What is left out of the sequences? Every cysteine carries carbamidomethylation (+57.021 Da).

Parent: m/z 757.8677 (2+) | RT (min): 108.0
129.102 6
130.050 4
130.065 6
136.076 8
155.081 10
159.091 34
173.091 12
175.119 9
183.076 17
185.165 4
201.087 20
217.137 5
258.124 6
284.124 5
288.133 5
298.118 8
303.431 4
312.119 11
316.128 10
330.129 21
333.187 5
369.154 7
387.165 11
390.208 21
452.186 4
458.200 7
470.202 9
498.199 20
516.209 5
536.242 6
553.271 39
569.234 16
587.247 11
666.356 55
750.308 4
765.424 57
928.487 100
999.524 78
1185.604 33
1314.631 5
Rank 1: EAEWAYVIYGSAR, 0.99
Calculated mass: 1513.7201 Da; Error: +0.5 ppm; Intensity explained: 91%; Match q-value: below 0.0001; Protein match: Oxalate decarboxylase (BATR1942_14555, A0ABN3ZFJ5); Protein positions: 99-111; Protein's organism: Bacillus atrophaeus
Identified fragments: 136.076 (Imm-Y); 159.091 (Imm-W); 173.091 (a2); 175.119 (y1); 183.076 (b2-H2O); 201.087 (b2); 258.124 (int WA); 288.133 (int EW-CO); 298.118 (int EW-H2O); 312.119 (b3-H2O); 316.128 (int EW); 330.129 (b3); 333.187 (y3); 369.154 (int AEW-H2O); 387.165 (int AEW); 390.208 (y4); 458.200 (int AEWA); 498.199 (b4-H2O); 516.209 (b4); 536.242 (y5-NH3); 553.271 (y5); 569.234 (b5-H2O); 587.247 (b5); 666.356 (y6); 750.308 (b6); 765.424 (y7); 928.487 (y8); 999.524 (y9); 1185.604 (y10)

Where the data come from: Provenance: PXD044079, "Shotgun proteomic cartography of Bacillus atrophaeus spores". Sample: Bacillus atrophaeus ATCC 9372. Sample conditions: strain: ATCC 9372; material: spores; extract: SDS-PAGE single band, trypsin digest. The digest was prepared with trypsin. These spectra were measured on Q Exactive HF.